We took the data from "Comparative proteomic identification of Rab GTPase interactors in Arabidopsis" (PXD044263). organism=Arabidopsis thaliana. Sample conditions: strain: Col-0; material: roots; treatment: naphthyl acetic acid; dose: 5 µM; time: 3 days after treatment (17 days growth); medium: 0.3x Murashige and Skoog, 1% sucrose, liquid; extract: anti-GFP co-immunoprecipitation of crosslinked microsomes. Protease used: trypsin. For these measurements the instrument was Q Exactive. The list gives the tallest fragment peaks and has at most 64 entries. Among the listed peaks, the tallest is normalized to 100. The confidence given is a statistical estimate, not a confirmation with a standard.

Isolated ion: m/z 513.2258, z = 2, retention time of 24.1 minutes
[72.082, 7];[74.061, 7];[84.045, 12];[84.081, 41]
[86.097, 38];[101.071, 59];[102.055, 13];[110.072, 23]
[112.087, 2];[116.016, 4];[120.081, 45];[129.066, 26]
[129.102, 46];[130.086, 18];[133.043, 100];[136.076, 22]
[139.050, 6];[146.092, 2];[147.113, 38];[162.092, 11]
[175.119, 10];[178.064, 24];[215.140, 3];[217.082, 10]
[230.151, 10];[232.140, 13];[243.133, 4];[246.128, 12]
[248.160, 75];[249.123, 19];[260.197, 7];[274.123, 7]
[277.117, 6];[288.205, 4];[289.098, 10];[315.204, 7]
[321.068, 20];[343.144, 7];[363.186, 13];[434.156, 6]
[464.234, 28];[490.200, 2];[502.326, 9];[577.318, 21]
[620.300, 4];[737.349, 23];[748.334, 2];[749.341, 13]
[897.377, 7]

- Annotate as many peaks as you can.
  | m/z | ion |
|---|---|
| 147.113 | y1 |
| 248.160 | y2 |
| 363.186 | y3 |
| 464.234 | y4 |
| 577.318 | y5 |
| 737.349 | y6 |
| 897.377 | y7 |
| 129.066 | b2 |
| 289.098 | b3 |
| 129.102 | y1-18 |
| 130.086 | y1-17 |
| 230.151 | y2-18 |
| 101.071 | a2 |
| 215.140 | int(LT) |
| 217.082 | int(TD) |
| 246.128 | int(C(+57.02)L-28) |
| 274.123 | int(C(+57.02)L) |
| 321.068 | int(C(+57.02)C(+57.02)) |
| 74.061 | Imm-T |
| 84.081 | Imm-K-17 |
| 86.097 | Imm-L/I |
| 133.043 | Imm-C(cam) |

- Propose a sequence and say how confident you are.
  1) GAC(+57.02)C(+57.02)LTDTK - 99%

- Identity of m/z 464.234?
  The annotation at m/z 464.234 is y4, which stands for the last 4 residues (TDTK), charge 1+.

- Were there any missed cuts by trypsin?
  No site was missed.

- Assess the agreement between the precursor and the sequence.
  Taking 513.2232 as the calculated m/z, the error equals +5.1 ppm.